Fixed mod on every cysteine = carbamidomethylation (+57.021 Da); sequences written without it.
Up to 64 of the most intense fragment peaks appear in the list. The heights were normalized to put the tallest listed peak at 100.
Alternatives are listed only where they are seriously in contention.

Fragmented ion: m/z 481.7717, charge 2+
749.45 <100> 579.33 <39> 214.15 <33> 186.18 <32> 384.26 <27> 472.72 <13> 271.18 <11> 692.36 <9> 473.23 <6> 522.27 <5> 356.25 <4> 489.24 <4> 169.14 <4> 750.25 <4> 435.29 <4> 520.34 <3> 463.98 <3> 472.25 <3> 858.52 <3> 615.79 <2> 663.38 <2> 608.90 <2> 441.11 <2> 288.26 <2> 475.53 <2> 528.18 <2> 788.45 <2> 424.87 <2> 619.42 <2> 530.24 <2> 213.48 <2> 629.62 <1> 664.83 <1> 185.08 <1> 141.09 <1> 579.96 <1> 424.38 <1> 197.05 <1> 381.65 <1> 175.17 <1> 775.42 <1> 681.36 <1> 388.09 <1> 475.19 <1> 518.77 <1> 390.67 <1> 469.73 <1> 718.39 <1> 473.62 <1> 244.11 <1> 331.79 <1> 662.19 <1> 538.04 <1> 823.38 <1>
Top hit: NVGLGSFLR
Confidence: 0.99
Other contenders: none in contention
PTMs: none
Calculated monoisotopic mass: 961.5345 Da
Error: -5.9 ppm
Share of listed intensity explained: 79%
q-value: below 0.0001
Protein's organism: Prymnesium parvum
Neutral mass: 961.529 Da
Ion assignments:
ion	m/z
a2	186.18
b2	214.15
b3	271.18
a4	356.25
b4	384.26
y3	435.29
p-H2O++	472.72
y4	522.27
y5	579.33
y6	692.36
y7	749.45
y7 M+1	750.25

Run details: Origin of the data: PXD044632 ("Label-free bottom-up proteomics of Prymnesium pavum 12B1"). The specimen is from Prymnesium parvum. Conditions of this sample: strain: 12B1; material: lyophilized cell pellet; extract: tryptic peptides (urea/SDS lysate). Protease for the digest: trypsin. The measurements used Orbitrap Fusion as the mass spectrometer and CID for fragmentation. Fragment tolerance: 0.5 m/z.